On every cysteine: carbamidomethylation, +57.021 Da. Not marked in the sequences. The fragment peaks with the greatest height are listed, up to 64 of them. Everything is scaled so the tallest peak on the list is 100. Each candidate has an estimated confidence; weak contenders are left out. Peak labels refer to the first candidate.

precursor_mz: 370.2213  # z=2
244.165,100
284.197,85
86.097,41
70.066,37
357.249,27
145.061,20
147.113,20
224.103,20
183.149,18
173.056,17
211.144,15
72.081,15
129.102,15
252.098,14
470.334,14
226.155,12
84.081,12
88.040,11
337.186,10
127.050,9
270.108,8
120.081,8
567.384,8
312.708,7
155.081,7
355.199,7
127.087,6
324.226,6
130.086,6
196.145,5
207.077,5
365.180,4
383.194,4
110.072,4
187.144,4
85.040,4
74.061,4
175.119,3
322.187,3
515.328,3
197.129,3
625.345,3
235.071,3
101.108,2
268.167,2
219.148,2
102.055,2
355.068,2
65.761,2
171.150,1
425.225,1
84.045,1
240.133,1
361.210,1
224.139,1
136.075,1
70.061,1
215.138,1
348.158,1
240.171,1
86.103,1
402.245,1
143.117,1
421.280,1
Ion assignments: [(147.113, "y1 +K"), (244.165, "y2 +P"), (357.249, "y3 +I"), (470.334, "y4 +I"), (567.384, "y5 +P"), (284.197, "y5++"), (312.708, "y6++ +G"), (173.056, "b2 +DG"), (270.108, "b3 +P"), (383.194, "b4 +I"), (129.102, "y1-H2O"), (130.086, "y1-NH3"), (226.155, "y2-H2O"), (252.098, "b3-H2O"), (365.180, "b4-H2O"), (88.040, "a1"), (145.061, "a2"), (355.199, "a4"), (127.087, "int. GP-CO"), (155.081, "int. GP"), (183.149, "int. PI-CO"), (211.144, "int. PI"), (268.167, "int. GPI"), (324.226, "int. PII"), (421.280, "int. PIIP"), (70.066, "imm. P"), (84.081, "imm. K-NH3"), (86.097, "imm. L/I"), (101.108, "imm. K")]
Candidate sequences:
- DGPIIPK, probability 99%
Formula: C34H58N8O10
Bond coverage: 6 of 6
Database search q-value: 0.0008
Protein: BAG domain-containing protein (PSYICH_LOCUS7888, A0A9P0GF97)
Residues: 251-257
Precursor neutral mass: 738.428 Da

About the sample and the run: The biological material was derived from Psylliodes chrysocephalus. The sample: material: whole body, adult females (pool of 4). The enzyme used for digestion was trypsin. The instrument was Q Exactive, and the fragmentation method was HCD.